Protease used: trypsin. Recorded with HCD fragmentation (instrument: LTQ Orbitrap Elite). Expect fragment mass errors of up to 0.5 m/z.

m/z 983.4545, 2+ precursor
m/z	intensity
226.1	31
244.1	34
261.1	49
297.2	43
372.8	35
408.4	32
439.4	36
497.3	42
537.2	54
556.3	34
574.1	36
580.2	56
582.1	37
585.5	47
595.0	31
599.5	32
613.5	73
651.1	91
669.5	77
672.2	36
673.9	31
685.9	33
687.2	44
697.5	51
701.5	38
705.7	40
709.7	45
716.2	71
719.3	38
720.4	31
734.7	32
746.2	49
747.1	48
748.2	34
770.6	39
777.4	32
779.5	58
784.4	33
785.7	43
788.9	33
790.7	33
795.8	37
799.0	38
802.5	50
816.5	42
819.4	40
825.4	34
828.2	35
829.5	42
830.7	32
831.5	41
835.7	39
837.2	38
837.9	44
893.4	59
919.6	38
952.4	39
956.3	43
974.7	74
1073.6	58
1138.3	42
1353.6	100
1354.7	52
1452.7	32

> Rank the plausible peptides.
KAEANVTDEDLENEFNK
Probability correct: 0.99

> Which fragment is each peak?
261.1 -> y2; 408.4 -> y3; 497.3 -> b5-NH3; 537.2 -> y4; 613.5 -> b6; 651.1 -> y5; 819.4 -> y14++; 829.5 -> b8; 893.4 -> y7; 919.6 -> y16++; 974.7 -> precursor-H2O++; 1073.6 -> b10; 1353.6 -> y11; 1354.7 -> y11 isotope; 1452.7 -> y12

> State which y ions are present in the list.
y2, y3, y4, y5, y7, y11, y12, y14 and y16.